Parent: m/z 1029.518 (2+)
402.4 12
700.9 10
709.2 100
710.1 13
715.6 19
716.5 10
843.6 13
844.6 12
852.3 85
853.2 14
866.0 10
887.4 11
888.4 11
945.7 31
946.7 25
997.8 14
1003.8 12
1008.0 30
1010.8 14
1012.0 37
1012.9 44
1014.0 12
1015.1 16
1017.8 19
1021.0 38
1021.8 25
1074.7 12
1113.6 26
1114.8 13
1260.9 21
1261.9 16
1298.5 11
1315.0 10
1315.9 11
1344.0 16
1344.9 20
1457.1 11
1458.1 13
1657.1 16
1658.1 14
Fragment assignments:
m/z 402.4: y(3)
m/z 715.6: y(6)
m/z 945.7: y(8)
m/z 1074.7: y(9)
m/z 1260.9: y(10)
m/z 709.2: y(11)++
m/z 852.3: y(14)++
m/z 1113.6: b(9)
m/z 1344.0: b(11)
m/z 1457.1: b(12)
m/z 1657.1: b(14)
m/z 716.5: y(6) isotope
m/z 1114.8: b(9) isotope
m/z 1261.9: y(10) isotope
m/z 1458.1: b(12) isotope
m/z 1658.1: b(14) isotope
Best match: LLENGDRWETEIAENLR (confidence 0.99)
Calculated monoisotopic mass: 2057.0178 Da
Intensity explained: 49%
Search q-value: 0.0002
Species: Selaginella moellendorffii
Order not shown by the fragments: L1-E3, N4-D6, T10-E11, A13-E14, N15-R17

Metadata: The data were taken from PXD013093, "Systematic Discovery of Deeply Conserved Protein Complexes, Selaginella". The origin of the sample is Selaginella moellendorffii. Sample conditions: run type: fraction series; material: green tissue; extract: native protein extract, size exclusion chromatography; fraction: SEC fraction 05. Enzyme: trypsin. The instrument used was Orbitrap Fusion Lumos. Low-resolution MS/MS; allow 0.5 m/z on fragment masses.